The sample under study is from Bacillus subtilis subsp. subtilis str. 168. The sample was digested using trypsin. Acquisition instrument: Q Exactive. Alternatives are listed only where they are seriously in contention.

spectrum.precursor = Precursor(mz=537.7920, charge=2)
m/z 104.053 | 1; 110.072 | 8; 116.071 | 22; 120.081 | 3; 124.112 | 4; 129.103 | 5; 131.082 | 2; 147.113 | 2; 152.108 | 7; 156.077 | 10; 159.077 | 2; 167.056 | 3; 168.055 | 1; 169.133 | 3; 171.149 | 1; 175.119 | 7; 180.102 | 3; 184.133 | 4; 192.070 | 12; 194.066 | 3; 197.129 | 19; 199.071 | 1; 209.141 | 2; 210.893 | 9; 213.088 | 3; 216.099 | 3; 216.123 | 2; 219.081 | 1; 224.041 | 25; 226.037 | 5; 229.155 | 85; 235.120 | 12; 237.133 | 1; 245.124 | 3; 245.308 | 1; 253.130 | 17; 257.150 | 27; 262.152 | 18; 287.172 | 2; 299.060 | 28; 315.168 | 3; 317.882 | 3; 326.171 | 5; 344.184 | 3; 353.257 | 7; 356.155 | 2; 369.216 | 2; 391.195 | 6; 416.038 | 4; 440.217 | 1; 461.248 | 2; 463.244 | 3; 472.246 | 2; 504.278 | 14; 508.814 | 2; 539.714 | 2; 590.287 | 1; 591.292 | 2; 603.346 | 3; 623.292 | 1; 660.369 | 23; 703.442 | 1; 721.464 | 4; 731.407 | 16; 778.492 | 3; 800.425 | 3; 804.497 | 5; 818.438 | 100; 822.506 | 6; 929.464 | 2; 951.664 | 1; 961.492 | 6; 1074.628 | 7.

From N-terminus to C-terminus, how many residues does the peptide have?
Residues: 10.

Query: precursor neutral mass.
1073.569 Da, i.e. (m/z − 1.00728) × 2.

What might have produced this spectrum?
LE(me)SAGVIESR (prob. 90%)

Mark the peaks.
m/z 131.082: SA-CO internal
m/z 159.077: SA internal
m/z 175.119: y1
m/z 216.099: SAG internal
m/z 229.155: a2
m/z 245.124: y2-NH3
m/z 257.150: b2
m/z 262.152: y2
m/z 315.168: SAGV internal
m/z 326.171: b3-H2O
m/z 344.184: b3
m/z 391.195: y3
m/z 472.246: b5
m/z 504.278: y4
m/z 603.346: y5
m/z 660.369: y6
m/z 731.407: y7
m/z 800.425: y8-H2O
m/z 818.438: y8
m/z 961.492: y9

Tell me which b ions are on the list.
b2, b3 and b5.

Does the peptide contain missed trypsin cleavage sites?
The peptide contains none.